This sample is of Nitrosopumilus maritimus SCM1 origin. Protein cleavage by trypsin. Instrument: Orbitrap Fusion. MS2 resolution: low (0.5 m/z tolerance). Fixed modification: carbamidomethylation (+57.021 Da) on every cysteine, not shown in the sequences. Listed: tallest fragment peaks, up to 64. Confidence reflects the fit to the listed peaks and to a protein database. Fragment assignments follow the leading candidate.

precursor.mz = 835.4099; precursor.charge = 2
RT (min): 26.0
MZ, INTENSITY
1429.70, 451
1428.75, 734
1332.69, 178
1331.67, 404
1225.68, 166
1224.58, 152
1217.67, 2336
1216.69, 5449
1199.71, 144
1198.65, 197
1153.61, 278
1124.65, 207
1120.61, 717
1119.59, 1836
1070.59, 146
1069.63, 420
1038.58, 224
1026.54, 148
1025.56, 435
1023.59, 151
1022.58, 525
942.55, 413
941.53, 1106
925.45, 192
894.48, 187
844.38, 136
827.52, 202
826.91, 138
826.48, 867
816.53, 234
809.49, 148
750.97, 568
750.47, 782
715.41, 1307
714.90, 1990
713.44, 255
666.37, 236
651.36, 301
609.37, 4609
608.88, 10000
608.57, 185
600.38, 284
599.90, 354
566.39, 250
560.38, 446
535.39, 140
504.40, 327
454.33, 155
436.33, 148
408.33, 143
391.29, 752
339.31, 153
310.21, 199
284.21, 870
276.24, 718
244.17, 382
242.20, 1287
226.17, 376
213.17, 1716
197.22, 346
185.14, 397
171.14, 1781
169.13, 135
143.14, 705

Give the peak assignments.
276.24 is y2 +KE, 391.29 is y3 +D, 504.40 is y4 +I, 651.36 is y5 +F, 894.48 is y7 +NE, 1022.58 is y9 +GA, 1119.59 is y10 +P, 560.38 is y10++, 1216.69 is y11 +P, 608.88 is y11++, 1331.67 is y12 +D, 666.37 is y12++, 1428.75 is y13 +P, 714.90 is y13++, 750.47 is y14++ +A, 171.14 is b2 +GL, 242.20 is b3 +A, 339.31 is b4 +P, 454.33 is b5 +D, 1198.65 is y11-H2O, 599.90 is y11-H2O++, 436.33 is b5-H2O, 143.14 is a2, 826.48 is p-H2O++, 1023.59 is y9 13C, 1120.61 is y10 13C, 1217.67 is y11 13C, 1332.69 is y12 13C, 1429.70 is y13 13C

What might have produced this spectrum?
1) GLAPDPPGANEFIDKE	confident, 99%

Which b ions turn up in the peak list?
b2, b3, b4 and b5.

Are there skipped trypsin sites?
1, located after K15.

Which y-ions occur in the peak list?
y2, y3, y4, y5, y7, y9, y10, y11, y12, y13 and y14.